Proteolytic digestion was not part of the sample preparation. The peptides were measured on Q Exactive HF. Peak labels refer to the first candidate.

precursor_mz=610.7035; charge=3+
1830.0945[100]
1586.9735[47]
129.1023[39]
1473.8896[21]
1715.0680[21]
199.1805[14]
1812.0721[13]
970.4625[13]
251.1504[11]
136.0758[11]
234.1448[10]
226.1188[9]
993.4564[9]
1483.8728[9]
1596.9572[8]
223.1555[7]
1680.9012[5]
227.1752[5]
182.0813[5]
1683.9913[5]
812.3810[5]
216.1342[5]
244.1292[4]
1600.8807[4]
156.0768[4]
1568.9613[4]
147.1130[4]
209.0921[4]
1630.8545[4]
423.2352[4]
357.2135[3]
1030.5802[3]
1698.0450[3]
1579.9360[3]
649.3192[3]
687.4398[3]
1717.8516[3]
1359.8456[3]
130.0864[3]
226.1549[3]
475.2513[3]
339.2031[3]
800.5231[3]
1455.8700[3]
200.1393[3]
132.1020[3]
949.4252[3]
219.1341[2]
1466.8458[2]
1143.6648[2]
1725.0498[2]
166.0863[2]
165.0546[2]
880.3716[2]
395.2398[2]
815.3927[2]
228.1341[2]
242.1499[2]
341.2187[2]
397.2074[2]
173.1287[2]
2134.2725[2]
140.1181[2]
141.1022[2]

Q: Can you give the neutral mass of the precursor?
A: First m/z − 1.00728, then × 3: 1829.089 Da.

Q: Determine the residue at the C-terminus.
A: Residue: lysine (K).

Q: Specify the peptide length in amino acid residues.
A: 15 amino acid residues.

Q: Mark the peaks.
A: 147.11 -> y1 | 234.14 -> y2 | 687.44 -> y6 | 800.52 -> y7 | 1359.85 -> y11 | 1473.89 -> y12 | 1586.97 -> y13 | 1715.07 -> y14 | 244.13 -> b2 | 357.21 -> b3 | 1030.58 -> b8 | 1143.66 -> b9 | 1483.87 -> b12 | 1596.96 -> b13 | 1683.99 -> b14 | 129.10 -> y1-H2O | 130.09 -> y1-NH3 | 1455.87 -> y12-H2O | 1568.96 -> y13-H2O | 1698.05 -> y14-NH3 | 226.12 -> b2-H2O | 339.20 -> b3-H2O | 1466.85 -> b12-NH3 | 1579.94 -> b13-NH3 | 216.13 -> a2 | 1830.09 -> parent | 341.22 -> int(LLN)

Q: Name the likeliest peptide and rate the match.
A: DKLNFRQKLLNLISK (near certain, 99%)

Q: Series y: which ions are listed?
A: y1, y2, y6, y7, y11, y12, y13 and y14.

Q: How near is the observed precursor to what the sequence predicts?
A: The calculated m/z comes out at 610.7035, for an error of 0.0 ppm.

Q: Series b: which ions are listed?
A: b2, b3, b8, b9, b12, b13 and b14.